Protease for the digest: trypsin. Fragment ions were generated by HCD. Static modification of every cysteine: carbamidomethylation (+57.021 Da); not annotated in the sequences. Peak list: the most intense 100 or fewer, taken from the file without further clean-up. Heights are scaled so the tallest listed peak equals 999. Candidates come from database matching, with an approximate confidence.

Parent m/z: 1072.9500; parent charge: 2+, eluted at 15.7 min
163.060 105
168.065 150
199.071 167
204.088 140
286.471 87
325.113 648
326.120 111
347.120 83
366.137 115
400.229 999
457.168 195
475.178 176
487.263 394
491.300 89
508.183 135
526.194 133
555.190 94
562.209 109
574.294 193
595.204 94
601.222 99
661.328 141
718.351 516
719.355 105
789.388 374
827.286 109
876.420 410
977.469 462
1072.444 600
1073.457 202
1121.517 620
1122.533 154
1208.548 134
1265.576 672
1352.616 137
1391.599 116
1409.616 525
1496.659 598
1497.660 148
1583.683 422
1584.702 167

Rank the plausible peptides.
[Acetyl]-SSGNSSSSGSGSGSTSAGSSSPGAR
Confidence: 0.99

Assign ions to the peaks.
400.229 is y4+; 1265.576 is y15+; 1121.517 is y13+; 1496.659 is y18+; 1409.616 is y17+; 718.351 is y8+; 977.469 is y11+; 1583.683 is y19+; 876.420 is y10+; 487.263 is y5+; 789.388 is y9+; 457.168 is b5-H2O+; 574.294 is y6+; 475.178 is b5+; 199.071 is b2-H2O+; 1497.660 is y18+ 13C; 661.328 is y7+; 1352.616 is y16+; 1208.548 is y14+; 1391.599 is y17-H2O+; 562.209 is b6+; 719.355 is y8+ 13C

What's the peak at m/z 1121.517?
m/z 1121.517, ion y13+, the last 13 residues (GSTSAGSSSPGAR), charge 1+.

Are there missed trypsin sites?
Zero missed sites.